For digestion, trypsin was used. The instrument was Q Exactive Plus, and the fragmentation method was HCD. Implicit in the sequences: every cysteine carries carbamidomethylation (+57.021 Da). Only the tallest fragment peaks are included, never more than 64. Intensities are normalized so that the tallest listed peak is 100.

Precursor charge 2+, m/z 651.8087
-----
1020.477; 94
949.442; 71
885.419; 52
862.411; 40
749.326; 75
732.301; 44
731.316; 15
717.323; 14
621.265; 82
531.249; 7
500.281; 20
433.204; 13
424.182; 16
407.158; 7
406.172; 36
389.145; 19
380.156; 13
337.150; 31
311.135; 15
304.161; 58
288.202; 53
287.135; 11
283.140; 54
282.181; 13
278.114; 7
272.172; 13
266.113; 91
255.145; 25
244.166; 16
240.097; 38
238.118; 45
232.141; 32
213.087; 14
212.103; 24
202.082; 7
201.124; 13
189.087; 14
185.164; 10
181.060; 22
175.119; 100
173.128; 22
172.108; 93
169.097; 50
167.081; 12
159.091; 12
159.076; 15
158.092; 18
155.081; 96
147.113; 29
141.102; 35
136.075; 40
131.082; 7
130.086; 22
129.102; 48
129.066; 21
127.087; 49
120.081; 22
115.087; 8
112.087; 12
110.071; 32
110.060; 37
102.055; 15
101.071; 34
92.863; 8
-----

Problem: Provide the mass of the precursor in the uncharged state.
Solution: M = (m/z − 1.00728) × 2 = 1301.603 Da.

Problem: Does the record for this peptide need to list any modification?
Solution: Yes. Modification(s): an acetaldehyde adduct on the N-terminus.

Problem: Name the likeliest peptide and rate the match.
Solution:
1) [Delta:H(2)C(2)]-QQASIQGMEER 85%

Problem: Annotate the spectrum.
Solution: 101.07 is imm. Q, 102.06 is imm. E, 112.09 is imm. R-NH3, 127.09 is a1, 131.08 is internal AS-CO, 155.08 is b1, 158.09 is y1-NH3, 159.08 is internal AS, 173.13 is internal SI-CO, 175.12 is y1, 201.12 is internal SI, 255.15 is a2, 266.11 is b2-NH3, 283.14 is b2, 287.14 is y2-NH3, 304.16 is y2, 311.14 is y5++, 337.15 is b3-NH3, 424.18 is b4-NH3, 433.20 is y3, 621.27 is y5, 731.32 is y6-H2O, 732.30 is y6-NH3, 749.33 is y6, 862.41 is y7, 949.44 is y8, 1020.48 is y9

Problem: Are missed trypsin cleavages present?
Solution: Missed cleavages: none.

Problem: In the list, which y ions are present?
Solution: y1, y2, y3, y5, y6, y7, y8 and y9.

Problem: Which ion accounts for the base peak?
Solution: The peak at m/z 175.119 comes from y1, that is, the last residue (R), charge 1+.